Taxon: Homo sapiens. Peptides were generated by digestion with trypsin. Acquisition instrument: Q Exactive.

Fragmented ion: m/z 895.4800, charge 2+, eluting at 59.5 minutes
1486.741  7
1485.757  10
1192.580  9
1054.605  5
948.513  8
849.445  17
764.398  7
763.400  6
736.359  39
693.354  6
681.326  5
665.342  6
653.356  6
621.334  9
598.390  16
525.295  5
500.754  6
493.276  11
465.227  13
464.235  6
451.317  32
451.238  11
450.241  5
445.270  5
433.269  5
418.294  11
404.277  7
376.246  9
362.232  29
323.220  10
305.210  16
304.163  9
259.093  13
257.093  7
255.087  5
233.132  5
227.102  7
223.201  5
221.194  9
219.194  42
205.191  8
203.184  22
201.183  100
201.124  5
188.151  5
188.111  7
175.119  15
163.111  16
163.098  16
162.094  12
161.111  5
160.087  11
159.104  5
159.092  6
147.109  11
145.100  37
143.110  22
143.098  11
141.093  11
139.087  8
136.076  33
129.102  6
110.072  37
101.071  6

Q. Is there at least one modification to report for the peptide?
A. Yes, it has an iTRAQ 8-plex tag on the N-terminus and an iTRAQ 8-plex tag on K10.

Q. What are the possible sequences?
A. [iTRAQ8plex]-GMQDLVEDFK[iTRAQ8plex]
Assignment confidence: 99%

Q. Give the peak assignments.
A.
- 736.359: b4
- 451.317: y1
- 362.232: b1
- 849.445: b5
- 305.210: whole tag
- 598.390: y2
- 493.276: b2
- 1192.580: b8
- 621.334: b3
- 948.513: b6
- 101.071: Q immonium
- 1054.605: y6

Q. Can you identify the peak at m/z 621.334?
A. You are looking at b3 at m/z 621.334, which corresponds to the first 3 residues (GMQ), charge 1+.

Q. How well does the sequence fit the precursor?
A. Theoretical m/z 895.4843; mass error -4.9 ppm.

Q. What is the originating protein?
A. Keratin, type II cytoskeletal 6A (KRT6A, P02538), residues 241 to 250.